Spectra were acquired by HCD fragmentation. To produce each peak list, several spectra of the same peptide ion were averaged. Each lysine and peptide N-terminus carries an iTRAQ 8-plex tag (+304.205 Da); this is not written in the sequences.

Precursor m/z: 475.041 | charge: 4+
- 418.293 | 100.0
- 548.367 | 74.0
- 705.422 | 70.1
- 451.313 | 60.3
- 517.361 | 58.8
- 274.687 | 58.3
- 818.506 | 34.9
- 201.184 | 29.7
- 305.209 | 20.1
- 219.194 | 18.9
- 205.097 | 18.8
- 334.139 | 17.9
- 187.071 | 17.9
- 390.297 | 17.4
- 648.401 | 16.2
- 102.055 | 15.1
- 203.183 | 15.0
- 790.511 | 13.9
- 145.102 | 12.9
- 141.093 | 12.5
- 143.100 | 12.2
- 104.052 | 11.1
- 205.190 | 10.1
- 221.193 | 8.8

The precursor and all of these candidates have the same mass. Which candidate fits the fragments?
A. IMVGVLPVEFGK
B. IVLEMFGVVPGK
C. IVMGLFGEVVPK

IVMGLFGEVVPK, labeled C. Number of matched b and y ions: 4 for A, 3 for B and 8 for C.

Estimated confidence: 99%
Peaks accounted for:
| m/z | ion |
|---|---|
| 451.313 | y1 |
| 548.367 | y2 |
| 274.687 | y2++ |
| 418.293 | b1 |
| 517.361 | b2 |
| 648.401 | b3 |
| 705.422 | b4 |
| 818.506 | b5 |
| 390.297 | a1 |
| 790.511 | a5 |
| 187.071 | internal-GE |
| 205.097 | internal-FG |
| 334.139 | internal-FGE |
| 102.055 | imm. E |
| 104.052 | imm. M |
| 305.209 | tag ion |